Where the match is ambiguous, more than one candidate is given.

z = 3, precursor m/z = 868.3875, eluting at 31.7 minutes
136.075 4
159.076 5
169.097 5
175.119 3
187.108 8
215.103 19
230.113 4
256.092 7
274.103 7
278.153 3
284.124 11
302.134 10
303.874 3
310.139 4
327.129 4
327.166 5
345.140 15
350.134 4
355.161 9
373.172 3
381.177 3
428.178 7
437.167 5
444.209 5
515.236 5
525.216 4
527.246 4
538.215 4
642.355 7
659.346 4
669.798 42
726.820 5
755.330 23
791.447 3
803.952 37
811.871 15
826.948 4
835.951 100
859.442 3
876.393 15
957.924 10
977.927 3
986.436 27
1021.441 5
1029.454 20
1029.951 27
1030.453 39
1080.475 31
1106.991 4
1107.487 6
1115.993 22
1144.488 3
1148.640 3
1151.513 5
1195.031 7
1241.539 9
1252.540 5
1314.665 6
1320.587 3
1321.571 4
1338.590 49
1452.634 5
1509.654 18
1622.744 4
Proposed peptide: VDSAATSGYEIGNPPDYRGQSC(+57.02)MK
Confidence: firm, 99%
Modified residues: carbamidomethylation on C22; Mass error: -0.8 ppm; Bond coverage: 18 of 23; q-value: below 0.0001; From protein: Low molecular weight phosphotyrosine protein phosphatase (ACP1, P24666); Position in protein: 42-65; Taxon: Homo sapiens; Stretches of unproven order: Y17-Q20, S21-C22, M23-K24
Assignments: 136.075 -> Y immonium, 159.076 -> int. SA, 187.108 -> a(2), 215.103 -> b(2), 230.113 -> int. SAA, 256.092 -> int. DSA-H2O, 274.103 -> int. DSA, 278.153 -> y(2), 284.124 -> b(3)-H2O, 302.134 -> b(3), 310.139 -> int. PPD, 345.140 -> int. DSAA, 350.134 -> int. GYE, 355.161 -> b(4)-H2O, 373.172 -> b(4), 437.167 -> int. SGYE, 444.209 -> b(5), 515.236 -> y(8)++, 525.216 -> y(4), 527.246 -> b(6)-H2O, 669.798 -> y(11)++, 726.820 -> y(12)++, 755.330 -> y(13)++, 811.871 -> y(14)++, 876.393 -> y(15)++, 957.924 -> y(16)++, 977.927 -> y(17)-NH3++, 986.436 -> y(17)++, 1021.441 -> y(18)-NH3++, 1029.454 -> y(8), 1029.951 -> y(18)++, 1030.453 -> y(18)++ isotope, 1080.475 -> y(19)++, 1106.991 -> y(20)-H2O++, 1107.487 -> y(20)-NH3++, 1115.993 -> y(20)++, 1144.488 -> y(9), 1151.513 -> b(12), 1195.031 -> y(22)++, 1241.539 -> y(10), 1252.540 -> y(23)++, 1320.587 -> y(11)-H2O, 1321.571 -> y(11)-NH3, 1338.590 -> y(11), 1452.634 -> y(12), 1509.654 -> y(13), 1622.744 -> y(14)

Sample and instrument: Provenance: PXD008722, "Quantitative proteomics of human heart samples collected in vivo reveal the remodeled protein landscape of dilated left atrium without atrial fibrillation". In terms of species, the sample is from Homo sapiens. Sample details: material: right atrium biopsy; clinical group: mitral valve regurgitation; fraction: 6. enzyme=trypsin. Fragmentation was carried out by HCD, with Q Exactive as the instrument.